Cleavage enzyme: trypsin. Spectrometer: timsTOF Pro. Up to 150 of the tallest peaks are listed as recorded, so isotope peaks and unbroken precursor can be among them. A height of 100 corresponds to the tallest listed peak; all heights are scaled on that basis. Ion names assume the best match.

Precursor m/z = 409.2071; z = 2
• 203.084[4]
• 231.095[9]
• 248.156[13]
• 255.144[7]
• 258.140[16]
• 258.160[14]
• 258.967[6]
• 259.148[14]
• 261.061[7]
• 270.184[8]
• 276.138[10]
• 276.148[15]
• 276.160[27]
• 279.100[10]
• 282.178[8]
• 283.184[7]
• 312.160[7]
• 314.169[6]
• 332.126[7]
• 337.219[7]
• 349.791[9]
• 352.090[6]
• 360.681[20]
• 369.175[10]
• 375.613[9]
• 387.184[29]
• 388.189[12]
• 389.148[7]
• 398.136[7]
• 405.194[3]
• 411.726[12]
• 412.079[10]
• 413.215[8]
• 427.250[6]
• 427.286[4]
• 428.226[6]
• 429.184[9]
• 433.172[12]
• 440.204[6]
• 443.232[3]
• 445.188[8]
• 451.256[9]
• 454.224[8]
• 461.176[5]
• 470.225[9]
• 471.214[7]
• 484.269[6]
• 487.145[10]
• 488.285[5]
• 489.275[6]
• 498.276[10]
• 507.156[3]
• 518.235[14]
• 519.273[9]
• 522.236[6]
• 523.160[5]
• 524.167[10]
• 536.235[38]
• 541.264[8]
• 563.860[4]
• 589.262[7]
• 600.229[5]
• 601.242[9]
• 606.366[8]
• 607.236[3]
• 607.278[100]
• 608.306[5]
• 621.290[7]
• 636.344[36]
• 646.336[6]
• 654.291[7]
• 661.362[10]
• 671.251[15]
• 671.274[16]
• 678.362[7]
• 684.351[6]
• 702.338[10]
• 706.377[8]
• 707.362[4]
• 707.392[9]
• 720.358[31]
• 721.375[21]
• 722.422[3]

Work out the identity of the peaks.
258.140  y2-H2O
276.160  y2
282.178  b3
332.126  internal AME
360.681  y6²⁺
387.184  y3-H2O
388.189  y3-H2O 13C
405.194  y3
413.215  b4
518.235  y4-H2O
536.235  y4
589.262  y5-H2O
607.278  y5
702.338  y6-H2O
720.358  y6

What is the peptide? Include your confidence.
{"PIAMEEK": "highly likely"}

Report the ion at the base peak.
m/z: 607.278 | Ion: y5 | Description: the last 5 residues (AMEEK), charge 1+

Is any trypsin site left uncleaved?
None present.

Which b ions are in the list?
b3 and b4.

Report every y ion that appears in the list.
y2, y3, y4, y5 and y6.